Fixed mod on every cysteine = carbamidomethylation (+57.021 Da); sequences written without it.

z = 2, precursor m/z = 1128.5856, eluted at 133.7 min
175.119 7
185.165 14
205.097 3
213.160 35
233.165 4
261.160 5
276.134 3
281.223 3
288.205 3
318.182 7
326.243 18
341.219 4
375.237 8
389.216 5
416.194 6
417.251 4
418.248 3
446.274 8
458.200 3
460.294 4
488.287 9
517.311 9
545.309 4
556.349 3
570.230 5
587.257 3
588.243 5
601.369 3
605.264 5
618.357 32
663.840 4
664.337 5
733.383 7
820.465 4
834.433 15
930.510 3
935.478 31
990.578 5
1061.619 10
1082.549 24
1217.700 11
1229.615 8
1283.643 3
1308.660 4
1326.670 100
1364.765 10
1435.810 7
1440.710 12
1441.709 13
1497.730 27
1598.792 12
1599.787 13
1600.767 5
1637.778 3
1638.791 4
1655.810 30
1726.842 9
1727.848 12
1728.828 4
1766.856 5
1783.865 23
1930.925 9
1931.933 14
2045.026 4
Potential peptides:
1. LVIFGAGTGNPFFTTDTAASLR (prob. 70%)
2. IVIFGAGTGNPFFTTDTAASLR (prob. 25%)
Mass alone cannot separate the I and L versions.
Assignments, assuming the first: 175.119 [y1] | 288.205 [y2] | 375.237 [y3] | 446.274 [y4] | 517.311 [y5] | 618.357 [y6] | 733.383 [y7] | 834.433 [y8] | 935.478 [y9] | 1082.549 [y10] | 1229.615 [y11] | 1326.670 [y12] | 663.840 [y12(2+)] | 1440.710 [y13] | 1497.730 [y14] | 1598.792 [y15] | 1655.810 [y16] | 1726.842 [y17] | 1783.865 [y18] | 1930.925 [y19] | 213.160 [b2] | 326.243 [b3] | 601.369 [b6] | 930.510 [b10] | 1308.660 [y12-H2O] | 1637.778 [y16-H2O] | 1766.856 [y18-NH3] | 185.165 [a2] | 205.097 [int(FG)] | 233.165 [int(IF-CO)] | 261.160 [int(IF)] | 276.134 [int(FGA)] | 318.182 [int(IFG)] | 389.216 [int(IFGA)] | 416.194 [int(GNPF)] | 417.251 [int(VIFG)] | 664.337 [y12(2+)+i] | 1441.709 [y13+i] | 1599.787 [y15+i] | 1638.791 [y16-H2O+i] | 1727.848 [y17+i] | 1931.933 [y19+i]

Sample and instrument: Sample details: organism: Bdellovibrio bacteriovorus; material: cells; extract: whole cell extract; method: Q Exactive, HCD, 120 min gradient. Proteins were subjected to digestion with trypsin. Fragment ions were generated by HCD.